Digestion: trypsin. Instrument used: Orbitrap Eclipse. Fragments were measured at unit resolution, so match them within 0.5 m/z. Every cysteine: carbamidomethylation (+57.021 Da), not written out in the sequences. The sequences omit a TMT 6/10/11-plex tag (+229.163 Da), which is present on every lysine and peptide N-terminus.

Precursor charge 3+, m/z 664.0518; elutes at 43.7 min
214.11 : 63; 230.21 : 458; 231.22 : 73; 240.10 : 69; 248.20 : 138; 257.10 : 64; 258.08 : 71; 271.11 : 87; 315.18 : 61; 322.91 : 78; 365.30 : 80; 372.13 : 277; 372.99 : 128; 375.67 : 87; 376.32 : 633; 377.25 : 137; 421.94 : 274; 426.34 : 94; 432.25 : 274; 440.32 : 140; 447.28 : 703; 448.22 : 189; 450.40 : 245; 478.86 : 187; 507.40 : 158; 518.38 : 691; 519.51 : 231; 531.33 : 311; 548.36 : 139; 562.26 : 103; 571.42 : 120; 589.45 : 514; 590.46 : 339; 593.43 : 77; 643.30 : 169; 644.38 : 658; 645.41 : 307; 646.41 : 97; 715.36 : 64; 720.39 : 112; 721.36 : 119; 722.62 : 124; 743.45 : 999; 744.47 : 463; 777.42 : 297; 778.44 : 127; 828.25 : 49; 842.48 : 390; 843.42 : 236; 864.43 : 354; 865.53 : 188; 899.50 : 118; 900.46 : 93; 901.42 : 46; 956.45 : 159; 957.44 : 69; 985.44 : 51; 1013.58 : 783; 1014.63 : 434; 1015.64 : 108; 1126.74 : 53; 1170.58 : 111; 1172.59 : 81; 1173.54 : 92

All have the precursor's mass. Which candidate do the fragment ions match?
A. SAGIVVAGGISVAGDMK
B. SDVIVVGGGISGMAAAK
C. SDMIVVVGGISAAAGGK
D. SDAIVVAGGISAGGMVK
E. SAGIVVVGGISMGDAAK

B, peptide SDVIVVGGGISGMAAAK.

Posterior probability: 99%
Peaks accounted for: y1 +K 376.32, y2 +A 447.28, y3 +A 518.38, y4 +A 589.45, y5 +M 720.39, y6 +G 777.42, y7 +S 864.43, b2 +SD 432.25, b3 +V 531.33, b4 +I 644.38, b5 +V 743.45, b6 +V 842.48, b6^2 421.94, b7 +G 899.50, b7^2 450.40, b8 +G 956.45, b8^2 478.86, b9 +G 1013.58, b9^2 507.40, b10 +I 1126.74, y4-H2O 571.42, a5 715.36, y1 M+1 377.25, y2 M+1 448.22, y3 M+1 519.51, b4 M+1 645.41, b5 M+1 744.47, y6 M+1 778.44, b6 M+1 843.42, y7 M+1 865.53, b8 M+1 957.44, b9 M+1 1014.63